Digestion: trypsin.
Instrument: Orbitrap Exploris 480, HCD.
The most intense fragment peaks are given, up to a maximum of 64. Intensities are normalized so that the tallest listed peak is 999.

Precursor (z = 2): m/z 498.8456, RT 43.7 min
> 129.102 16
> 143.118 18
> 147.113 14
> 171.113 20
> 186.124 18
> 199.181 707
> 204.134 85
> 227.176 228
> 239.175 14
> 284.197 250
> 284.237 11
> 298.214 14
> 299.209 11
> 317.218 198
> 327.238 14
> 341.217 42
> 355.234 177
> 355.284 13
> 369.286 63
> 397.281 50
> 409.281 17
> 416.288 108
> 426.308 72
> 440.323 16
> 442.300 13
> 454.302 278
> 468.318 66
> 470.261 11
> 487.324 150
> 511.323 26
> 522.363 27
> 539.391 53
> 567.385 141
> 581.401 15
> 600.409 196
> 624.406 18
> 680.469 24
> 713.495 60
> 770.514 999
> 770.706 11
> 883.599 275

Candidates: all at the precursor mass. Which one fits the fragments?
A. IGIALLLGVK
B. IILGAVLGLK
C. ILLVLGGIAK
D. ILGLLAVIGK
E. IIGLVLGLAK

D
Ion matches (b and y): 10 for A, 11 for B, 5 for C, 15 for D and 9 for E.

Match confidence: secure, 99%
Assigned peaks:
* 770.514 = y8
* 199.181 = a2
* 883.599 = y9
* 284.197 = b3
* 227.176 = b2
* 317.218 = y3
* 600.409 = y6
* 355.234 = internal GLLA
* 487.324 = y5
* 416.288 = y4
* 204.134 = y2
* 369.286 = a4
* 713.495 = y7
* 397.281 = b4
* 341.217 = internal AVIG
* 680.469 = b7
* 171.113 = internal LG
* 186.124 = y2-H2O
* 143.118 = internal LG-CO
* 129.102 = y1-H2O
* 581.401 = b6
* 298.214 = internal LLA
* 147.113 = y1
* 442.300 = y9(2+)
* 299.209 = y3-H2O